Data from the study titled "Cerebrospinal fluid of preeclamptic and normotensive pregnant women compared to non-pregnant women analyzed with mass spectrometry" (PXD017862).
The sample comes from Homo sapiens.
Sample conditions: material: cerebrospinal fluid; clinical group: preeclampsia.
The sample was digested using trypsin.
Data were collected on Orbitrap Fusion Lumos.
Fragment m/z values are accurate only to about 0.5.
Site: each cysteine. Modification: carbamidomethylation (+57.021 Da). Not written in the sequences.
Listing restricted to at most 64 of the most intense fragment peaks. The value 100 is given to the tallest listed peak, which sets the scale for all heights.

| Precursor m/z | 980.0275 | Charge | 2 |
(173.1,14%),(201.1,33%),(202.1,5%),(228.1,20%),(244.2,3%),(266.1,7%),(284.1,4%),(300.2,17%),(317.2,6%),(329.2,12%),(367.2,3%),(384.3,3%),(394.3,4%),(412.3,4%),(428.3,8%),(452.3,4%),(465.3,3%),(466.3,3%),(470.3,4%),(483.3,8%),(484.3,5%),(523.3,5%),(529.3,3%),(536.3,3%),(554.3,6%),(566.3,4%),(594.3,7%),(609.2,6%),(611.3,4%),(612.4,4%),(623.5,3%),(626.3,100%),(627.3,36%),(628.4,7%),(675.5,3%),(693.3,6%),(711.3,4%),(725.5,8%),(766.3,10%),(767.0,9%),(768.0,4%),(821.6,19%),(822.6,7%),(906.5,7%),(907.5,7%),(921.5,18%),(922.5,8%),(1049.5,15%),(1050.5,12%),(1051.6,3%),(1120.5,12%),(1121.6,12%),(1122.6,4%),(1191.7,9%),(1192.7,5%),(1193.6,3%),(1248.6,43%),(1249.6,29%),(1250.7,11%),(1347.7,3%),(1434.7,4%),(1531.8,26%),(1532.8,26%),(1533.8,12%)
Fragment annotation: 244.2 -> y2, 428.3 -> y4, 766.3 -> y8, 725.5 -> b8, 1347.7 -> b14, 1531.8 -> b16, 523.3 -> y5-H2O, 594.3 -> y6-H2O, 412.3 -> b5-H2O, 1532.8 -> b16 iso1
Shortlist:
1) GGPAM[Oxidation]TPPSPKRGPAIPSPK (confidence 0.90)
Modifications: oxidation on M5
Calculated mass: 1958.0408 Da
Matched intensity: 14%
From protein: Nascent polypeptide-associated complex subunit alpha, muscle-specific form (NACA, E9PAV3)
Location: 1380-1399
Observed mass: 1958.040 Da
Order not fixed by the main ion series: G1-P8, S9-R12, G13-P14, A15-I16, P17-S18, P19-K20